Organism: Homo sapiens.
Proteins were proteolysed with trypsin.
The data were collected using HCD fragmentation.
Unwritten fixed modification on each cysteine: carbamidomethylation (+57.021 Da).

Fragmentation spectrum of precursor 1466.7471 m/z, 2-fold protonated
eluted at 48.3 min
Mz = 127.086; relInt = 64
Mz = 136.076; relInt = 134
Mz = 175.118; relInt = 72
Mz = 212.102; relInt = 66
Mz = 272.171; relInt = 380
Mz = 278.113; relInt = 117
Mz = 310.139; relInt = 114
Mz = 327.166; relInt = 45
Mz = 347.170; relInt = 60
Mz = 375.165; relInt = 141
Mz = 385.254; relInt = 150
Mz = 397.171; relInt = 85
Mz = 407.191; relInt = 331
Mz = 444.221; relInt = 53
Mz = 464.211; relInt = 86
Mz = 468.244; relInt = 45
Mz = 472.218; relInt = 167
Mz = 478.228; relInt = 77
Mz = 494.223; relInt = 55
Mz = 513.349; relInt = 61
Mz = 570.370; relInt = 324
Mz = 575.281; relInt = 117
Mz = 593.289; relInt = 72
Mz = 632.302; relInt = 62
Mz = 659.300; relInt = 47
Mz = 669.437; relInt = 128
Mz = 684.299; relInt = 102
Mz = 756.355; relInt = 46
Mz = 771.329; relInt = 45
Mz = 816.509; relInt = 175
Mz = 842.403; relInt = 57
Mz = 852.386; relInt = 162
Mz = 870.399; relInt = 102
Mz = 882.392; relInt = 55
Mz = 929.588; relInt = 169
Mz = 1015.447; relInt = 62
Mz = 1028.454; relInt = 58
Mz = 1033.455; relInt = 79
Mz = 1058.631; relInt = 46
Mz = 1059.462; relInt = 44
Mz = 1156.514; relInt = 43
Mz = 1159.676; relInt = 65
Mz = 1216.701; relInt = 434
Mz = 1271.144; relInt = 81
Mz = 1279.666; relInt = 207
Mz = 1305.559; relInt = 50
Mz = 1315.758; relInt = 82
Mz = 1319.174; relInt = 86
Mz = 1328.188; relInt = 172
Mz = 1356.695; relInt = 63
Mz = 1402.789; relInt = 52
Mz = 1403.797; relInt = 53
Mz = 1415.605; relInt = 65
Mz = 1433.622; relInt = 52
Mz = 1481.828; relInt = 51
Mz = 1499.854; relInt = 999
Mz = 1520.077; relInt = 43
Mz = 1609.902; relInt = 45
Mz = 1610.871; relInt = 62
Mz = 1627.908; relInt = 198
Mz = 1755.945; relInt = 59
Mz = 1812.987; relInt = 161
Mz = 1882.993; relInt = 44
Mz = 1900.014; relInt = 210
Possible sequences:
1. YGGPPPDSVYSGQQPSVGTEIFVGKIPR | high, 99%
Modifications: none
Monoisotopic mass: 2931.4767 Da
Mass error: +1.0 ppm
Order not shown by the fragments: Y1-G2, P6-D7, G12-Q13
Annotated peaks: 136.076 imm Y; 175.118 y1; 212.102 GGP internal; 272.171 y2; 278.113 b3; 310.139 PPD internal; 347.170 a4; 375.165 b4; 385.254 y3; 397.171 PPDS internal; 407.191 PPPD internal; 444.221 a5; 472.218 b5; 494.223 PPPDS internal; 513.349 y4; 570.370 y5; 593.289 PPPDSV internal; 659.300 PPDSVY internal; 669.437 y6; 684.299 b7; 771.329 b8; 816.509 y7; 842.403 a9; 852.386 b9-H2O; 870.399 b9; 929.588 y8; 1015.447 b10-H2O; 1033.455 b10; 1058.631 y9; 1159.676 y10; 1216.701 y11; 1271.144 y24-NH3(2+); 1279.666 y24(2+); 1305.559 b13; 1315.758 y12; 1319.174 y25-H2O(2+); 1328.188 y25(2+); 1356.695 y26(2+); 1402.789 y13; 1403.797 y13+i; 1415.605 b14-H2O; 1433.622 b14; 1481.828 y14-H2O; 1499.854 y14; 1609.902 y15-H2O; 1610.871 y15-NH3; 1627.908 y15; 1812.987 y17; 1882.993 y18-NH3; 1900.014 y18